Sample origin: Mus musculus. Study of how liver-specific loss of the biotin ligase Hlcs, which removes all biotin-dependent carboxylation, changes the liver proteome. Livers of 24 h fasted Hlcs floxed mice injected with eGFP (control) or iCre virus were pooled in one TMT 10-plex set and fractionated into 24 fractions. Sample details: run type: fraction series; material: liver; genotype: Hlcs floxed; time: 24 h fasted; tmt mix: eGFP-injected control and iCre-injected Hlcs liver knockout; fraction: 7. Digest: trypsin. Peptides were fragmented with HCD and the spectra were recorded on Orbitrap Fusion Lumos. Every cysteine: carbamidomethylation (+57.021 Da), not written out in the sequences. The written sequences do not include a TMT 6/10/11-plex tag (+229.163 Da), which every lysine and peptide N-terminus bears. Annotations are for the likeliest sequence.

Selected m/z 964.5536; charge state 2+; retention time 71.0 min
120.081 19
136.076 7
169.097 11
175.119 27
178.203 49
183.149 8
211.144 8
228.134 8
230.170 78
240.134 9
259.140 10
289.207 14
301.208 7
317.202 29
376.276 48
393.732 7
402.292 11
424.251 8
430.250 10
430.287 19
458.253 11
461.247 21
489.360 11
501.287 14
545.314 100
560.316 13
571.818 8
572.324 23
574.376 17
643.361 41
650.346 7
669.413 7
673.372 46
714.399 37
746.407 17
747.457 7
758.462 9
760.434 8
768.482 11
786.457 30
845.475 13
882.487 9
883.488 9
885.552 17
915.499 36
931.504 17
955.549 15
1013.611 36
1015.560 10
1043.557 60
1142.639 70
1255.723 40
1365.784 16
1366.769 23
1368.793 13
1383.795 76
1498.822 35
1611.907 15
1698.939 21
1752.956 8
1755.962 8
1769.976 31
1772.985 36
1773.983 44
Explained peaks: 175.119 y1+ +R; 461.247 y5+; 560.316 y6+ +V; 885.552 y9+ +VIL; 1013.611 y10+ +Q; 1383.795 y13+ +QIE; 1498.822 y14+ +D; 1611.907 y15+ +L; 317.202 b1+ +S; 430.287 b2+ +L; 545.314 b3+ +D; 673.372 b4+ +Q; 786.457 b5+ +I; 915.499 b6+ +E; 1043.557 b7+ +Q; 1368.793 b10+ +VIL; 259.140 y2-NH3+; 1365.784 y13-H2O+; 1366.769 y13-NH3+; 289.207 a1+; 402.292 a2+; 758.462 a5+; 1015.560 a7+; 955.549 parent-H2O++; 228.134 QV internal; 230.170 whole tag
Putative IDs: {"SLDQIEQVILVGGATR": "firm"}
Modifications: only the fixed ones; Theoretical neutral mass: 1927.0941 Da; Matched intensity: 52%; Bond coverage: 10 of 15; From protein: Hypoxia up-regulated protein 1 (Hyou1, Q9JKR6); Location: 373-388; Peptide ends: one end was not made by the enzyme; Order not shown by the fragments: V8-L10, G12-T15